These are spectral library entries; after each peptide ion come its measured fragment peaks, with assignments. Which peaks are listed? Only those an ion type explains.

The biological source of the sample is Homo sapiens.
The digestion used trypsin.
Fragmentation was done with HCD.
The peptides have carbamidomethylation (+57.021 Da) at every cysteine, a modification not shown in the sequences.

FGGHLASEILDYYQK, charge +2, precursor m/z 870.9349
101.072 251 immonium Q
110.072 409 immonium H
120.081 299 immonium F
129.102 585 y1-H2O
130.087 244 y1-NH3
136.076 999 immonium Y
147.113 366 y1
251.150 127 internal HL
252.108 104 internal GGH
257.161 224 y2-H2O
258.144 383 y2-NH3
275.171 175 y2
292.129 115 internal YQ
365.193 102 internal GGHL
371.183 488 a4
399.178 423 b4
438.235 164 y3
484.267 309 a5
512.263 318 b5
583.296 172 b6
601.301 235 y4
716.325 151 y5
799.372 253 b8
912.451 178 b9
1229.605 117 y10
Confidence: 0.99

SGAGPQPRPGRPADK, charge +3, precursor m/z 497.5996
117.066 384 a2
127.087 42 internal GP-CO
129.066 93 internal GA
129.103 61 y1-H2O
130.087 42 y1-NH3
145.061 999 b2
147.113 57 y1
155.082 35 internal GP
198.088 86 b3-H2O
216.098 261 b3
226.119 108 internal PQ
245.125 42 a4
255.109 45 b4-H2O
273.120 93 b4
283.141 28 internal GPQ
430.230 58 y4
609.836 148 y11^2
629.833 32 y12-NH3^2
638.349 287 y12^2
673.869 178 y13^2
702.380 93 y14^2
702.881 97 y14^2 isotope
740.407 90 y7
830.433 26 b9-H2O
848.443 32 b9
976.533 67 y9-NH3
Confidence: 0.99

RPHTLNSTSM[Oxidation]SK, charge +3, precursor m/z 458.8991
110.072 323 immonium H
129.102 291 y1-H2O
130.086 120 y1-NH3
147.113 122 y1
187.108 160 b3-H2O^2
196.114 177 b3^2
234.145 202 y2
237.632 312 b4-H2O^2
239.114 125 internal HT
246.638 415 b4^2
254.161 999 b2
360.201 166 b6^2
373.209 176 b3-H2O
381.180 98 y3
391.220 400 b3
404.214 187 y4-CH4SO
468.212 299 y4
474.257 299 b4-H2O
492.268 448 b4
505.262 159 y5-CH4SO
569.260 227 y5
577.357 110 a5
592.294 276 y6-CH4SO
605.352 157 b5
656.292 306 y6
706.337 464 y7-CH4SO
719.395 111 b6
753.307 93 y7-NH3
770.335 359 y7
Confidence: 0.99